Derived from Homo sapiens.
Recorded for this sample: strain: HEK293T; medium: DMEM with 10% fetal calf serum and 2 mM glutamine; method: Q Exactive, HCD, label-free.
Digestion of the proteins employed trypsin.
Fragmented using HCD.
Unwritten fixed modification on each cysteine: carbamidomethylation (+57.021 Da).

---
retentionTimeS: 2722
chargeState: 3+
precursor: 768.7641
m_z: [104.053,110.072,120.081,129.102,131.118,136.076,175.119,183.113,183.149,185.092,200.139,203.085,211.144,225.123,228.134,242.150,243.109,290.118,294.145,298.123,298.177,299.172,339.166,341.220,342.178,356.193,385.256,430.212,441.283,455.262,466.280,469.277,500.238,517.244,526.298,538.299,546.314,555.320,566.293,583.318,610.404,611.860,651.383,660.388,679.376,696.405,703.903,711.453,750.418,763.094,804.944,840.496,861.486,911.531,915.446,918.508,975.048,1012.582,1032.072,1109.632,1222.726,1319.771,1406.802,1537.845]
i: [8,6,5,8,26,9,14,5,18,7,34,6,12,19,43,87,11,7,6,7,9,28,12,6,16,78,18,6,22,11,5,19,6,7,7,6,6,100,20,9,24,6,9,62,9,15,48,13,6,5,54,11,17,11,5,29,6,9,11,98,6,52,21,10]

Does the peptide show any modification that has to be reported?
No, nothing to report.

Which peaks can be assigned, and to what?
y1 = 175.12; y3 = 385.26; y5 = 610.40; y6 = 711.45; y7 = 840.50; y8 = 911.53; y9 = 1012.58; y10 = 1109.63; y10++ = 555.32; y11 = 1222.73; y11++ = 611.86; y12 = 1319.77; y12++ = 660.39; y13 = 1406.80; y13++ = 703.90; y14 = 1537.85; y15++ = 804.94; y16++ = 861.49; y17++ = 918.51; y18++ = 975.05; y19++ = 1032.07; b2 = 242.15; b3 = 356.19; b4 = 469.28; b5 = 583.32; b6 = 696.41; y10-H2O++ = 546.31; y12-H2O++ = 651.38; b2-NH3 = 225.12; b3-NH3 = 339.17; b5-NH3 = 566.29; b6-NH3 = 679.38; b7-NH3 = 750.42; a4 = 441.28; precursor-NH3+++ = 763.09; internal PL-CO = 183.15; internal SP = 185.09; internal NI-CO = 200.14; internal AM = 203.09; internal PL = 211.14; internal NI = 228.13; internal QN = 243.11; internal AMS = 290.12; internal SPL = 298.18; internal NLA = 299.17; internal INL = 341.22; internal NIN = 342.18; internal NLAM = 430.21; internal NINL = 455.26; internal PTAET = 500.24; imm M = 104.05

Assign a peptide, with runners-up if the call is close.
LQNINLAMSPLPTAETPKPLR (confident)

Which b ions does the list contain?
b2, b3, b4, b5 and b6.